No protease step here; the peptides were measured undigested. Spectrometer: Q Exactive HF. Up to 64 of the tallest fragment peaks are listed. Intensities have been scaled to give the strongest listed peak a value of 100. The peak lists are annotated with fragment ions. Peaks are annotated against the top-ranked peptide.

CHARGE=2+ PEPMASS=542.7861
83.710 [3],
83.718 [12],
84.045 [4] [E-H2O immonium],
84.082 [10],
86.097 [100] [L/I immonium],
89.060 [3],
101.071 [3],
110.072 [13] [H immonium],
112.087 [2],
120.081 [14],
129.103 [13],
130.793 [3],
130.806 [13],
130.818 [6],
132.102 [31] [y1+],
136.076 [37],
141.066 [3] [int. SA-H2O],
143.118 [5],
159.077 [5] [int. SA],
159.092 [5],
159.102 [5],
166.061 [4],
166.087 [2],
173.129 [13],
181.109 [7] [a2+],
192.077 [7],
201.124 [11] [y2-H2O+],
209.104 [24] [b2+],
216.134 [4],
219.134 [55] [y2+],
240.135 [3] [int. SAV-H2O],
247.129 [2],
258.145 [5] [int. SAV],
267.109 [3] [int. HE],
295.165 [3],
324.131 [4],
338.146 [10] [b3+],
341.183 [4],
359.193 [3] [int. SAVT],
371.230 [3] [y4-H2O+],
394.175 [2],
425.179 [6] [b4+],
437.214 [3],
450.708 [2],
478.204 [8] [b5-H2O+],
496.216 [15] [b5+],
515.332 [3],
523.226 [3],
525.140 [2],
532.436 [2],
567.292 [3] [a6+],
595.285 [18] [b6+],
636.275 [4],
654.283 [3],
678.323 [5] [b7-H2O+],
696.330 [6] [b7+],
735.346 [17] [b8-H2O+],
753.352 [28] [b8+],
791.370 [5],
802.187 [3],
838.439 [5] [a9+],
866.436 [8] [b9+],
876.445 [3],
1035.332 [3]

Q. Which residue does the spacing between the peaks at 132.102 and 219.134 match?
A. The gap is 87.032, which matches serine (S), residue mass 87.032.

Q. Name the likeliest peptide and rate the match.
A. AHESAVTGLSL 0.99

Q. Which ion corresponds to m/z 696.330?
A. m/z 696.330, ion b7+, the first 7 residues (AHESAVT), charge 1+.

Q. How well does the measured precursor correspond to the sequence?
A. Using the theoretical m/z of 542.7853, one obtains an error of +1.5 ppm.

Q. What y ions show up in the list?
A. y1 and y2.

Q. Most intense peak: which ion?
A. Assignment for m/z 86.097: L/I immonium, i.e. the immonium ion of leucine or isoleucine.